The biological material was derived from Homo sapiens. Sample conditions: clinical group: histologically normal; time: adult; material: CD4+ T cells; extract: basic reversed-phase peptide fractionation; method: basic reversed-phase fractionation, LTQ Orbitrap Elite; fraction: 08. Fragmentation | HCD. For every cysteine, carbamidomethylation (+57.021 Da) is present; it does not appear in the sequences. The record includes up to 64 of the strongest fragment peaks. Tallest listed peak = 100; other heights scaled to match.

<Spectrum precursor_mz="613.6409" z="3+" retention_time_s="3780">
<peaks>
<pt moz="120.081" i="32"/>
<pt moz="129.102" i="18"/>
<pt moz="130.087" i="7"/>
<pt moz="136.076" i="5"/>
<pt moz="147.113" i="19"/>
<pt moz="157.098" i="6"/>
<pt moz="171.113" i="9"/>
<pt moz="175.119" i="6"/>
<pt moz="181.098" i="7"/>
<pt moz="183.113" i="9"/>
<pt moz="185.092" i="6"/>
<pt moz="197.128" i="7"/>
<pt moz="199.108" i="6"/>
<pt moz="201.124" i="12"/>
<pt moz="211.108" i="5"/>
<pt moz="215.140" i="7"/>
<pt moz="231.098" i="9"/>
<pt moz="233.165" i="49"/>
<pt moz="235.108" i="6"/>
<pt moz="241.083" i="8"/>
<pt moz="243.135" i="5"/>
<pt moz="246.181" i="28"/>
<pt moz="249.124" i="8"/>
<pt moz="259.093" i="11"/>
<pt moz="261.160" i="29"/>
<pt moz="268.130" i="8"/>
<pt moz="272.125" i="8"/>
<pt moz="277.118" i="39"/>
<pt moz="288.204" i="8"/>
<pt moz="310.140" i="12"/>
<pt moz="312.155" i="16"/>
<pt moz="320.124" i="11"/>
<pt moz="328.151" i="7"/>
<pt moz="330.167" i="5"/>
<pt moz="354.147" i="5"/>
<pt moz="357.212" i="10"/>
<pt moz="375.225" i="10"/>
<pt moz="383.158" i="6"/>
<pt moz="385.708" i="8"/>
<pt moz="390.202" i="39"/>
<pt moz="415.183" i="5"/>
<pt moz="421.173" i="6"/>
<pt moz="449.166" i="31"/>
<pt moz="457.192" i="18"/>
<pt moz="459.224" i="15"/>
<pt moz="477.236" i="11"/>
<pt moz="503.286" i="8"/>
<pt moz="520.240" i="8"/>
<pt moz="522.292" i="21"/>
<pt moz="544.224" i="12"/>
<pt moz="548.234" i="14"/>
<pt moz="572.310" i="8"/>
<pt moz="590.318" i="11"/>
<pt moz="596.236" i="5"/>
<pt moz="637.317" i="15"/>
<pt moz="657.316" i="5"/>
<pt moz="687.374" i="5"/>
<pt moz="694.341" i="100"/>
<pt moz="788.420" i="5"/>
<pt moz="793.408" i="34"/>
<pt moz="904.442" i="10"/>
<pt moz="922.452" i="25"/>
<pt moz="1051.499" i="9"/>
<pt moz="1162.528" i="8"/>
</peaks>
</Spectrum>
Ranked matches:
* IFEISPTEEVGDFEVK, probability 99%
Modified residues: none
Assigned peaks:
imm F 120.081
y1-H2O 129.102
y1-NH3 130.087
y1 147.113
internal VG 157.098
internal PT-CO 171.113
internal PT-H2O 181.098
internal IS-H2O 183.113
internal SP 185.092
internal PT 199.108
internal IS 201.124
internal EI-CO 215.140
internal TE 231.098
a2 233.165
internal EE-H2O 241.083
internal EI 243.135
y2 246.181
internal FE-CO 249.124
internal EE 259.093
b2 261.160
internal VGD 272.125
internal FE 277.118
internal PTE-H2O 310.140
internal EIS-H2O 312.155
internal GDF 320.124
internal PTE 328.151
internal EIS 330.167
y3-H2O 357.212
y3 375.225
b3 390.202
internal SPTE 415.183
internal GDFE 449.166
internal PTEE 457.192
internal FEIS 477.236
b4 503.286
y4 522.292
b5-H2O 572.310
b5 590.318
y5 637.317
b6 687.374
y6 694.341
b7 788.420
y7 793.408
y8-H2O 904.442
y8 922.452
y9 1051.499